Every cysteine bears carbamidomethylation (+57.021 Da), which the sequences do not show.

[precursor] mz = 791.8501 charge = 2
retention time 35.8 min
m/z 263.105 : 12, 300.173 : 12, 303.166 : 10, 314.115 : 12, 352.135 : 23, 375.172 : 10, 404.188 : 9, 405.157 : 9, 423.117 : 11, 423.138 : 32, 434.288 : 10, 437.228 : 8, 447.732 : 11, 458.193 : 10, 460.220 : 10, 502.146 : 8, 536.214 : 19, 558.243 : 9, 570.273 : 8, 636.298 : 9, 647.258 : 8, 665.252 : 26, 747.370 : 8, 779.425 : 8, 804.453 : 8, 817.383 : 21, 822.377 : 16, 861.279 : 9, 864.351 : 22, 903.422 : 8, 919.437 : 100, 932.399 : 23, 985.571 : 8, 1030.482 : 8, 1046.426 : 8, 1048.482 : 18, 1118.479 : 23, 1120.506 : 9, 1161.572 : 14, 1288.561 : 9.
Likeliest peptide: MYGIWDEAAGADAGR
Confidence: 90%
Mods: none
Precursor error: -1.6 ppm
Cleavages seen: 4 of 14
Protein: tRNA-uridine aminocarboxypropyltransferase (CHLRE_12g541150v5, A0A2K3D6X3)
Protein positions: 122-136
Organism: Chlamydomonas reinhardtii
Observed mass: 1581.686 Da
Residues the ladder does not order: M1-G3, E7-R15
Marked peaks:
y9: 817.383
y10: 932.399
y11: 1118.479
b3: 352.135
y10-NH3²⁺: 458.193
y13-NH3²⁺: 636.298

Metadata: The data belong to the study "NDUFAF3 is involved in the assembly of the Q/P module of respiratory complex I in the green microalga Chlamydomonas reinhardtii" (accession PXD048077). In terms of species, the sample is from Chlamydomonas reinhardtii. Recorded for this sample: material: purified mitochondria; extract: immunoprecipitation eluate. Protease: trypsin. MS instrument: Q Exactive.